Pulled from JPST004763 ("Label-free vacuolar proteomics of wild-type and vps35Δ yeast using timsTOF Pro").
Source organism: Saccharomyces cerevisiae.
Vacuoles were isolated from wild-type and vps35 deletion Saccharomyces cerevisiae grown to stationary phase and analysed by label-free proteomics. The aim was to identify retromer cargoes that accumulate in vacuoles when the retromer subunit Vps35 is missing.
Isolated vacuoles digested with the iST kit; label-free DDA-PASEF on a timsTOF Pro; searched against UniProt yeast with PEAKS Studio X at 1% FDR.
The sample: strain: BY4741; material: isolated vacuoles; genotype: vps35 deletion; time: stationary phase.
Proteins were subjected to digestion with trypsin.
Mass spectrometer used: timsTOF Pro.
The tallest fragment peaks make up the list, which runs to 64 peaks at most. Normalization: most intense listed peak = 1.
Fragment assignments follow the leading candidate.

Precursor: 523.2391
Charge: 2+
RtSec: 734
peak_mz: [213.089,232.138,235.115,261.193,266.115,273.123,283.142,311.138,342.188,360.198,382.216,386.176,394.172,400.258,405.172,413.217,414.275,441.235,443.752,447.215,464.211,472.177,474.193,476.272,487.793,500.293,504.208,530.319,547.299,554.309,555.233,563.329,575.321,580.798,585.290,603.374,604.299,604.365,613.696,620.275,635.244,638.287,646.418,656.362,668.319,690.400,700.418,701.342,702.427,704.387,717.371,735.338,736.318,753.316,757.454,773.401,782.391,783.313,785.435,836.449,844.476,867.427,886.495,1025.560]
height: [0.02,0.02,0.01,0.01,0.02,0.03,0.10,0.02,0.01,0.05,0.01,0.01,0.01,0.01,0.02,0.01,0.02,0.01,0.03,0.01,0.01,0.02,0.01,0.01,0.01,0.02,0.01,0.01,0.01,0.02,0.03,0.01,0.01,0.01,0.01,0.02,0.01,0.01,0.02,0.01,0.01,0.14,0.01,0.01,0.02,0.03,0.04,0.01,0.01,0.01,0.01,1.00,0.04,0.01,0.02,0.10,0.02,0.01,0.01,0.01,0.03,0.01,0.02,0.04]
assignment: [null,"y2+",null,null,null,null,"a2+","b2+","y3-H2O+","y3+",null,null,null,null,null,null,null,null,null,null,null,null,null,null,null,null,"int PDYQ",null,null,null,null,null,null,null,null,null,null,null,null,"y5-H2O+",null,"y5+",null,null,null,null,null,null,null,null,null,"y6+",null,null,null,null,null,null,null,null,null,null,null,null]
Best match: YFPDYQGR
Confidence: 0.95
Elemental formula: C49H64N12O14; Monoisotopic mass: 1044.4665 Da; Error: -2.7 ppm; Share of listed intensity explained: 58%; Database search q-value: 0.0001; Protein: Guanine nucleotide-binding protein alpha-1 subunit (GPA1, P08539); Location: 405-412; Organism: Saccharomyces cerevisiae